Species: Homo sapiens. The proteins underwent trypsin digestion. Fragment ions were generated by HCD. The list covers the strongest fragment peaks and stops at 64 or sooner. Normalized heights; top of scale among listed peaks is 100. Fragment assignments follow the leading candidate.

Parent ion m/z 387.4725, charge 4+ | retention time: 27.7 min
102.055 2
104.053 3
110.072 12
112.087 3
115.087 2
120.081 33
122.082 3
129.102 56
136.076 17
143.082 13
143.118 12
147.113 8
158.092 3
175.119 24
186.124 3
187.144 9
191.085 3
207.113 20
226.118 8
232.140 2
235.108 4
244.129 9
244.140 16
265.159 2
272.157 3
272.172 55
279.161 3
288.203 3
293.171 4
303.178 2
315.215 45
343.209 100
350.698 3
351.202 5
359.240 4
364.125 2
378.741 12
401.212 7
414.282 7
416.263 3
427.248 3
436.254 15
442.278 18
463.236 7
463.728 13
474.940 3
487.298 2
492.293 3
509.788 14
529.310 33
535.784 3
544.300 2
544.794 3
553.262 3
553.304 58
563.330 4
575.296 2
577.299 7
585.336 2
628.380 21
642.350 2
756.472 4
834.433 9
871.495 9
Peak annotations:
y1: 175.119
y2: 272.172
y3: 401.212
y5: 628.380
y6: 756.472
y6++: 378.741
y7: 871.495
y7++: 436.254
y9++: 553.304
b2: 244.140
b3: 343.209
b4: 442.278
b5: 529.310
b5++: 265.159
b9++: 509.788
y1-NH3: 158.092
y7-H2O++: 427.248
y9-H2O++: 544.300
y9-NH3++: 544.794
a3: 315.215
a4: 414.282
internal-SF-CO: 207.113
internal-SF: 235.108
internal-DK: 244.129
immonium E: 102.055
immonium R-NH3: 112.087
immonium F: 120.081
Leading candidate: RSVVSFDKVKEPR - very high, 99%
Molecular formula: C68H115N21O20
Precursor error: -1.2 ppm
Explained intensity: 68%
Protein: Scaffold attachment factor B1 (SAFB, Q15424)
Location: 600-612
Precursor neutral mass: 1545.861 Da